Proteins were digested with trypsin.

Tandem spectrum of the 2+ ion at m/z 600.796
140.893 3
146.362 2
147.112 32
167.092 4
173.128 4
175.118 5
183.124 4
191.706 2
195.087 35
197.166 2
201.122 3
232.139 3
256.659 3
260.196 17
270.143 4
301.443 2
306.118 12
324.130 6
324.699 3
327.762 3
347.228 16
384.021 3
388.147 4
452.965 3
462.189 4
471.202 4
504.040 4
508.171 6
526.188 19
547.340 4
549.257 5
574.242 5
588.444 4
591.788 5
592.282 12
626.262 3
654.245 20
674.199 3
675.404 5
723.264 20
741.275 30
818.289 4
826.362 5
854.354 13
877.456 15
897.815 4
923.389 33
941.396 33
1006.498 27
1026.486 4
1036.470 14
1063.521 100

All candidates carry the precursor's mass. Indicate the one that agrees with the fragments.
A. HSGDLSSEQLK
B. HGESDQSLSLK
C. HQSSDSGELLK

B, HGESDQSLSLK.

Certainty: near certain, 99%
Peaks accounted for: 147.112: y1+, 260.196: y2+, 347.228: y3+, 547.340: y5+, 675.404: y6+, 877.456: y8+, 1006.498: y9+, 1063.521: y10+, 195.087: b2+, 324.130: b3+, 526.188: b5+, 654.245: b6+, 741.275: b7+, 854.354: b8+, 941.396: b9+, 471.202: b9++, 306.118: b3-H2O+, 508.171: b5-H2O+, 723.264: b7-H2O+, 923.389: b9-H2O+, 462.189: b9-H2O++, 1036.470: b10-H2O+, 167.092: a2+, 826.362: a8+, 591.788: prec-H2O++, 592.282: prec-NH3++, 173.128: int SL-CO, 201.122: int SL